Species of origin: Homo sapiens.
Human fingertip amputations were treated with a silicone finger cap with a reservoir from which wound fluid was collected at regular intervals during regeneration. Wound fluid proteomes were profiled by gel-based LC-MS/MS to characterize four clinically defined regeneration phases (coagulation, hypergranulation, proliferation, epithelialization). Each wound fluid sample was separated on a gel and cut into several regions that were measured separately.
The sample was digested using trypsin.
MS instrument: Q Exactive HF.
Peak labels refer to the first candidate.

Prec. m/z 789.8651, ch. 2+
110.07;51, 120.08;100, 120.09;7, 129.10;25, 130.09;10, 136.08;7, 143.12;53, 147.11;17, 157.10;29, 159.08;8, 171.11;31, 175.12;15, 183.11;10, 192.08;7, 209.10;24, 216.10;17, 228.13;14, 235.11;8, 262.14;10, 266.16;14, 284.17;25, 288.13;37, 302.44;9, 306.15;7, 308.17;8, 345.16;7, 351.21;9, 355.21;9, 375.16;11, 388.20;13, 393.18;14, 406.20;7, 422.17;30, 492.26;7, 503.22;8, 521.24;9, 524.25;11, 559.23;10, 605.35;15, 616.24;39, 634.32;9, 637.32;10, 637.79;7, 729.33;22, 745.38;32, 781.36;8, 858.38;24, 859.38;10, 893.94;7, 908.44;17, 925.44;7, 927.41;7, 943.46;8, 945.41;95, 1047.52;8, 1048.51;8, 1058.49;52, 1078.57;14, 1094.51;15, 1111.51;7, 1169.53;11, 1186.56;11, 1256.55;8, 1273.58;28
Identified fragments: 147.11 [y1 +K], 262.14 [y2 +D], 422.17 [y3 +C(cam)], 616.24 [y4 +H(cam)], 729.33 [y5 +L], 858.38 [y6 +E], 945.41 [y7 +S], 1058.49 [y8 +L], 1186.56 [y9 +Q], 1273.58 [y10 +S], 159.08 [b2 +GT], 306.15 [b3 +F], 393.18 [b4 +S], 521.24 [b5 +Q], 634.32 [b6 +L], 129.10 [y1-H2O], 130.09 [y1-NH3], 927.41 [y7-H2O], 1169.53 [y9-NH3], 1256.55 [y10-NH3], 288.13 [b3-H2O], 375.16 [b4-H2O], 503.22 [b5-H2O], 781.36 [prec-NH3^2], 216.10 [int SQ], 235.11 [int FS], 308.17 [int LH(cam)], 110.07 [imm H], 120.08 [imm F]
Call: GTFSQLSELH(cam)C(cam)DK 75%
Measured neutral mass: 1577.716 Da